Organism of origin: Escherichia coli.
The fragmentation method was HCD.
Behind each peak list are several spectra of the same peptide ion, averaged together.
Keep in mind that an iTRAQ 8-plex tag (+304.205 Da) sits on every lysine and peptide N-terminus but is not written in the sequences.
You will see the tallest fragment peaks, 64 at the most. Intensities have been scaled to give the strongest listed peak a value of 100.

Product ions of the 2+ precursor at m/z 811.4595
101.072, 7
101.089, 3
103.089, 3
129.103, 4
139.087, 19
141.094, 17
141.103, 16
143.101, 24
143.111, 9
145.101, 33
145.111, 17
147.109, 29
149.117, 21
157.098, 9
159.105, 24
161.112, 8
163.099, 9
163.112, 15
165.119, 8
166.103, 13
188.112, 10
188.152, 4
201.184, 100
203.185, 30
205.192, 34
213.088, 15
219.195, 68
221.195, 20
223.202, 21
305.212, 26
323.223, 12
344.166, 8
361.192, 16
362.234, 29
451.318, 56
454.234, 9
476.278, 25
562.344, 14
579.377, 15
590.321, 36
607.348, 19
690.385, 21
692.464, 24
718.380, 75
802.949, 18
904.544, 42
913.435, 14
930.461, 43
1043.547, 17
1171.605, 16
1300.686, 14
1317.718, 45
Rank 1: GNNQPDIQK - almost certain
Mods: only the fixed ones | Elemental formula: C55[13C]14H116N20[15N]2O22 | Cleavages seen: 7 of 8 | Protein match: Outer membrane protein Slp (slp, P37194) | Residues: 28-36 | Residues the ladder does not order: P5-D6
What each peak is:
- 101.07: immonium Q
- 305.21: cleaved tag
- 362.23: b1
- 451.32: y1
- 454.23: internal QPDI
- 476.28: b2
- 579.38: y2
- 590.32: b3
- 690.39: a4
- 692.46: y3
- 718.38: b4
- 802.95: prec-NH3++
- 904.54: y5
- 913.44: b6-NH3
- 930.46: b6
- 1043.55: b7
- 1171.61: b8